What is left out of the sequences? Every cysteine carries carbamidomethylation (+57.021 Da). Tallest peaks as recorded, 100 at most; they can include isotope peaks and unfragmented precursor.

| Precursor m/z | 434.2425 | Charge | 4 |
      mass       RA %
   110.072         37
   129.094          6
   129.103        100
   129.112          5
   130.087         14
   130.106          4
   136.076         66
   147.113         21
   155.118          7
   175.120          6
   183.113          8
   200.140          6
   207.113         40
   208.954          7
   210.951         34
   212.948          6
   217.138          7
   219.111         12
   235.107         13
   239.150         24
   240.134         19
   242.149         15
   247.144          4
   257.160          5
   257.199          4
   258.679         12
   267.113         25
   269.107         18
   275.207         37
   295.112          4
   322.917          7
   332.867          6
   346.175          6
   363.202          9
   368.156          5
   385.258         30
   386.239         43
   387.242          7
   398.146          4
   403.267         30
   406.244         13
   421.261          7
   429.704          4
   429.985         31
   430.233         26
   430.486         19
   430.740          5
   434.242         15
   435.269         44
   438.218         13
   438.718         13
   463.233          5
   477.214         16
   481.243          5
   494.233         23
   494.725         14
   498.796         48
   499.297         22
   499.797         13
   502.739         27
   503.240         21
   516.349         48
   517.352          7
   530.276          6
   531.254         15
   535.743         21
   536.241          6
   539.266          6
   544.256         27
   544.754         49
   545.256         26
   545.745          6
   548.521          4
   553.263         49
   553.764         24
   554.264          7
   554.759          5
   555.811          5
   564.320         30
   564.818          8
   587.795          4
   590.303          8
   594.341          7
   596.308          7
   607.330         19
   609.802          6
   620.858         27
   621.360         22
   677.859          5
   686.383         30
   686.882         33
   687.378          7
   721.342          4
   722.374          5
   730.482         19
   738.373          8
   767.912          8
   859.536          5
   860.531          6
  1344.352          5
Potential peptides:
* KAYMLMHETILQKK [secure, 99%]
Modified residues: none
Calculated monoisotopic mass: 1732.9368 Da
Error: +2.3 ppm
Measured neutral mass: 1732.941 Da
Peaks accounted for: H immonium = 110.072, y1-18 = 129.103, y1-17 = 130.087, y1-18 iso1 = 130.106, Y immonium = 136.076, y1 = 147.113, b2-17 = 183.113, b2 = 200.140, int AY-28 = 207.113, int AY = 235.107, int LQ = 242.149, int QK = 257.160, y2-18 = 257.199, y4^2 = 258.679, int MH = 269.107, y2 = 275.207, int YM = 295.112, y8^3 = 332.867, b3-17 = 346.175, b3 = 363.202, int HET = 368.156, y3-18 = 385.258, y3-17 = 386.239, y3-17 iso1 = 387.242, y3 = 403.267, y7-18^2 = 421.261, b7-17^2 = 429.704, precursor-17^4 = 429.985, precursor-17^4 iso1 = 430.233, precursor-17^4 iso2 = 430.486, precursor-17^4 iso3 = 430.740, precursor^4 = 434.242, b7^2 = 438.218, b7^2 iso1 = 438.718, b4-17 = 477.214, int HETI = 481.243, y8^2 = 498.796, y8^2 iso1 = 499.297, y8^2 iso2 = 499.797, b8^2 = 502.739, b8^2 iso1 = 503.240, y4 = 516.349, y4 iso1 = 517.352, b9-18^2 = 544.256, b9-17^2 = 544.754, b9-17^2 iso1 = 545.256, b9^2 = 553.263, b9^2 iso1 = 553.764, b9^2 iso2 = 554.264, y9^2 = 564.320, y9^2 iso1 = 564.818, b5-17 = 590.303, b5 = 607.330, b10^2 = 609.802, y10^2 = 620.858, y10^2 iso1 = 621.360, y11-17^2 = 677.859, y11^2 = 686.383, y11^2 iso1 = 686.882, y11^2 iso2 = 687.378, b6-17 = 721.342, y6 = 730.482, b6 = 738.373, y12^2 = 767.912

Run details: Taxon: Homo sapiens. Digestion enzyme: trypsin. Fragmented using HCD.